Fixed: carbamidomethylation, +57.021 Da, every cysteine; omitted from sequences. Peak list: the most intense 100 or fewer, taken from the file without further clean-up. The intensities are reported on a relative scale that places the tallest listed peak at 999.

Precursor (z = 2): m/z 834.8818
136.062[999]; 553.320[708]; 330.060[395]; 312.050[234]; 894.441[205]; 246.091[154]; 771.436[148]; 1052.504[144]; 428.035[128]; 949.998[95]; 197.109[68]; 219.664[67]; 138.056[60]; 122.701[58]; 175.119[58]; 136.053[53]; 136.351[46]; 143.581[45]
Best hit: MNFSHGTPEDHQLR
Match confidence: fairly high
Close rivals: none in contention
PTMs: none
Formula: C70H105N23O23S
Calculated monoisotopic mass: 1667.7474 Da
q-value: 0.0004
Precursor neutral mass: 1667.749 Da
Peak labels:
y(1)	175.119
y(4)	553.320
y(7)	894.441
y(9)	1052.504
b(2)	246.091

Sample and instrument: Proteolytic enzyme: trypsin.